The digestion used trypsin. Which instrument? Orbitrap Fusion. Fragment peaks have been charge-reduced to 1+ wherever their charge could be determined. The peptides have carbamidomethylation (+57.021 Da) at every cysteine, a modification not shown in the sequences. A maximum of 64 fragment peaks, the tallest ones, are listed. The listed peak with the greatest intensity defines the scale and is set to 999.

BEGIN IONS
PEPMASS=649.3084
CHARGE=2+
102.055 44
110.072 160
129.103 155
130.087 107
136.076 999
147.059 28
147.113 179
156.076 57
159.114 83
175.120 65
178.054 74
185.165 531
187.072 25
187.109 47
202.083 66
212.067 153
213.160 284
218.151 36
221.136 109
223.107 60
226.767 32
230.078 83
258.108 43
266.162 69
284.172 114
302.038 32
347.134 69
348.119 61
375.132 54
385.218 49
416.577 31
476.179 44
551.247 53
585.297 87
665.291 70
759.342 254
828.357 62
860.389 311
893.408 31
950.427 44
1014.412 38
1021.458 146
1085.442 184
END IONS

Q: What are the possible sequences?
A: IVAGEYNGEM[Oxidation]AK
Estimated probability: 99%

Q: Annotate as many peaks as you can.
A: 102.06: E immonium, 129.10: y1-H2O+, 130.09: y1-NH3+, 136.08: Y immonium, 147.11: y1+, 185.17: a2+, 187.07: int. GE, 213.16: b2+, 218.15: y2+, 258.11: int. AGE, 551.25: y5+, 665.29: y6+, 828.36: y7+, 950.43: y9-CH4SO+, 1014.41: y9+, 1021.46: y10-CH4SO+, 1085.44: y10+

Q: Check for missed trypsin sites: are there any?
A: No missed cleavages.

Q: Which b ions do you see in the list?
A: b2.

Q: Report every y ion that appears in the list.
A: y1, y2, y5, y6, y7, y9 and y10.

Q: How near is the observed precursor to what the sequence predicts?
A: The theoretical m/z is 649.3083, which gives an error of +0.2 ppm.